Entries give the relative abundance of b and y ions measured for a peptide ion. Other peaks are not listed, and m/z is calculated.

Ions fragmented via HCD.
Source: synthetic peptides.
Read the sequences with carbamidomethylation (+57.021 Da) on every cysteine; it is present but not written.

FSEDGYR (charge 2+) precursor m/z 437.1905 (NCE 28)
175.119 | 50 = y_1
235.108 | 180 = b_2
338.182 | 20 = y_2
363.656 | 10 = y_6(2+)
395.204 | 340 = y_3
479.177 | 10 = b_4
510.231 | 290 = y_4
639.273 | 719 = y_5
726.305 | 999 = y_6

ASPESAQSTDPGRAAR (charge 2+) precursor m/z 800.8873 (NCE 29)
175.119 | 48 = y_1
543.241 | 24 = b_6
608.805 | 71 = y_12(2+)
627.369 | 999 = y_6
671.299 | 48 = b_7
713.831 | 24 = b_15(2+)
721.853 | 95 = y_14(2+)
974.406 | 285 = b_10
1426.656 | 24 = b_15

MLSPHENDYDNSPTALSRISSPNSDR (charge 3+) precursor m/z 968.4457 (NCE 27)
175.119 | 555 = y_1
245.132 | 222 = b_2
332.164 | 111 = b_3
566.276 | 222 = b_5
695.318 | 222 = b_6
750.892 | 222 = y_14(2+)
794.408 | 222 = y_15(2+)
809.361 | 111 = b_7
851.429 | 999 = y_16(2+)
908.943 | 333 = y_17(2+)
924.388 | 222 = b_8
990.474 | 888 = y_18(2+)
1047.988 | 333 = y_19(2+)
1105.009 | 999 = y_20(2+)
1169.531 | 999 = y_21(2+)
1202.478 | 222 = b_10
1238.060 | 444 = y_22(2+)
1286.587 | 444 = y_23(2+)
1330.103 | 222 = y_24(2+)
1365.109 | 111 = b_25(2+)

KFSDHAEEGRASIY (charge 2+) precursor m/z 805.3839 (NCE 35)
182.081 | 110 = y_1
276.171 | 130 = b_2
295.165 | 60 = y_2
363.203 | 90 = b_3
478.230 | 420 = b_4
566.773 | 410 = y_10(2+)
579.270 | 100 = b_10(2+)
609.336 | 30 = y_5
614.789 | 30 = b_11(2+)
615.289 | 280 = b_5
624.286 | 70 = y_11(2+)
658.305 | 270 = b_12(2+)
666.357 | 490 = y_6
667.802 | 280 = y_12(2+)
686.326 | 130 = b_6
714.847 | 170 = b_13(2+)
741.336 | 340 = y_13(2+)
795.400 | 410 = y_7
815.368 | 70 = b_7
924.442 | 619 = y_8
944.411 | 60 = b_8
995.479 | 999 = y_9
1001.432 | 10 = b_9
1132.538 | 749 = y_10
1247.565 | 130 = y_11
1334.597 | 200 = y_12
1481.666 | 20 = y_13

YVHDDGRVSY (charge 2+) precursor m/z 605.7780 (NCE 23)
182.081 | 30 = y_1
263.139 | 40 = b_2
269.113 | 20 = y_2
400.198 | 100 = b_3
471.725 | 20 = b_8(2+)
474.712 | 999 = y_8(2+)
515.241 | 80 = b_9(2+)
524.246 | 90 = y_9(2+)
581.304 | 50 = y_5
630.252 | 30 = b_5
696.331 | 50 = y_6
811.358 | 170 = y_7
942.443 | 20 = b_8
948.417 | 140 = y_8

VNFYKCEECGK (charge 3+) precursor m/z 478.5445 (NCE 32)
147.113 | 120 = y_1
204.134 | 270 = y_2
214.119 | 410 = b_2
361.187 | 30 = b_3
364.165 | 470 = y_3
391.644 | 30 = y_6(2+)
455.691 | 619 = y_7(2+)
493.208 | 250 = y_4
537.223 | 579 = y_8(2+)
610.757 | 549 = y_9(2+)
615.750 | 160 = b_9(2+)
622.250 | 270 = y_5
667.779 | 490 = y_10(2+)
782.281 | 999 = y_6
910.376 | 569 = y_7
1073.439 | 260 = y_8

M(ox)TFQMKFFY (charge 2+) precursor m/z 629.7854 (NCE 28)
182.081 | 999 = y_1
249.090 | 749 = b_2
329.150 | 659 = y_2
396.159 | 250 = b_3
465.714 | 140 = b_7(2+)
476.218 | 50 = y_3
505.744 | 90 = y_7(2+)
524.217 | 180 = b_4
539.248 | 110 = b_8(2+)
604.313 | 270 = y_4
655.258 | 200 = b_5
735.353 | 460 = y_5
783.353 | 210 = b_6
863.412 | 360 = y_6
930.421 | 789 = b_7
1010.480 | 559 = y_7
1077.490 | 480 = b_8
1111.528 | 70 = y_8

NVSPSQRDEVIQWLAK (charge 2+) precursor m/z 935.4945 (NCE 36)
147.113 | 440 = y_1
214.119 | 599 = b_2
218.150 | 789 = y_2
301.151 | 100 = b_3
331.234 | 350 = y_3
507.236 | 180 = b_9(2+)
517.313 | 350 = y_4
556.770 | 100 = b_10(2+)
645.372 | 150 = y_5
677.341 | 70 = b_12(2+)
758.456 | 90 = y_6
770.381 | 90 = b_13(2+)
785.423 | 90 = y_13(2+)
1013.465 | 440 = b_9
1112.533 | 519 = b_10
1225.617 | 490 = b_11
1353.676 | 999 = b_12
1539.755 | 60 = b_13

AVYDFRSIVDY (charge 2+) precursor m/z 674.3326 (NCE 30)
171.113 | 599 = b_2
334.176 | 60 = b_3
449.203 | 160 = b_4
450.235 | 50 = y_7(2+)
589.280 | 30 = y_9(2+)
596.271 | 20 = b_5
752.394 | 989 = y_6
899.462 | 959 = y_7
1014.489 | 869 = y_8
1177.552 | 999 = y_9